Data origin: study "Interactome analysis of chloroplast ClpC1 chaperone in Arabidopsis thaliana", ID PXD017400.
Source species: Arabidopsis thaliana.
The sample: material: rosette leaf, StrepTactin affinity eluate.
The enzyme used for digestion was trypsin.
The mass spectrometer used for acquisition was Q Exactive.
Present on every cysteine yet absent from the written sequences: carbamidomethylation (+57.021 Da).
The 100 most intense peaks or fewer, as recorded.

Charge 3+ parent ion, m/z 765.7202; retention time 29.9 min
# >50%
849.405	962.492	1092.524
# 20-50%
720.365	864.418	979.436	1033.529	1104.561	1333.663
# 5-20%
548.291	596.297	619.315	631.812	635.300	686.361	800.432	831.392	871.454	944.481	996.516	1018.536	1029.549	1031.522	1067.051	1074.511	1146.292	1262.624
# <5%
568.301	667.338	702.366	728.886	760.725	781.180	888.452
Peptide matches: {"EVTGAKYDDLVAAIETARSAASG": "very strong"}
Mods: none
Chemical formula: C97H159N27O37
Mass error: -0.1 ppm
Explained intensity: 86%
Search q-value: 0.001
Protein match: Thioredoxin F1, chloroplastic (At3g02730, Q9XFH8)
Residues: 156-178
Organism: Arabidopsis thaliana
Precursor neutral mass: 2294.139 Da
Stretches of unproven order: E1-D8, A17-A20, S22-G23
Peak labels:
mz,ion
619.32,y7
720.37,y8
849.41,y9
962.49,y10
1033.53,y11
1104.56,y12
864.42,b8
979.44,b9
1092.52,b10
596.30,b11^2
1262.62,b12
631.81,b12^2
1333.66,b13
667.34,b13^2
1031.52,b20^2
1067.05,b21^2
831.39,y9-H2O
944.48,y10-H2O
568.30,b6-H2O
1074.51,b10-H2O